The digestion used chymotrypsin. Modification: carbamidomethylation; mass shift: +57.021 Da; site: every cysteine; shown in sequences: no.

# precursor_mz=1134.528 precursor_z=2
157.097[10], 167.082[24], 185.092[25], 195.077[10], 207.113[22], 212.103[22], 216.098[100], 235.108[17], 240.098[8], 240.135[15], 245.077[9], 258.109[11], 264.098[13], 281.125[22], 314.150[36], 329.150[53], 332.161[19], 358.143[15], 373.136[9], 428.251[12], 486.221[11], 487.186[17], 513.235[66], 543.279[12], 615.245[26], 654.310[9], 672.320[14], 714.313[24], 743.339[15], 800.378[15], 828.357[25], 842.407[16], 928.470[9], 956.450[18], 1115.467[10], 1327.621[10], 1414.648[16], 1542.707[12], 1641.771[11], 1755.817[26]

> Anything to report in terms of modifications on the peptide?
Modifications to report: none.

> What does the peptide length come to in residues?
19 residues long.

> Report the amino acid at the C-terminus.
Residue: tyrosine (Y).

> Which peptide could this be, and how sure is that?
{"SQVLDEQKPMEEQVNPSFY": "very strong"}

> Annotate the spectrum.
| m/z | ion |
|---|---|
| 157.10 | internal PS-CO |
| 167.08 | internal PS-H2O |
| 185.09 | internal PS |
| 207.11 | internal SF-CO |
| 212.10 | internal NP |
| 216.10 | b(2) |
| 235.11 | internal SF |
| 240.10 | internal EQ-H2O |
| 245.08 | internal DE |
| 258.11 | internal EQ |
| 314.15 | internal PSF-H2O |
| 329.15 | y(2) |
| 332.16 | internal PSF |
| 358.14 | internal PME |
| 373.14 | internal DEQ |
| 428.25 | b(4) |
| 486.22 | internal LDEQ |
| 487.19 | internal PMEE |
| 513.24 | y(4) |
| 543.28 | b(5) |
| 615.25 | internal PMEEQ |
| 654.31 | b(6)-H2O |
| 672.32 | b(6) |
| 714.31 | internal PMEEQV |
| 800.38 | b(7) |
| 928.47 | b(8) |
| 1414.65 | b(12) |
| 1542.71 | b(13) |
| 1641.77 | b(14) |
| 1755.82 | b(15) |

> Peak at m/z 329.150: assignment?
That peak, m/z 329.150, is y(2): the last 2 residues (FY), charge 1+.

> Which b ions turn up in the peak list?
b2, b4, b5, b6, b7, b8, b12, b13, b14 and b15.

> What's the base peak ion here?
m/z 216.098 corresponds to b(2), i.e. the first 2 residues (SQ), charge 1+.

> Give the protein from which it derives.
Glutamate dehydrogenase (gdh-1, Q23621), residues 26 to 44.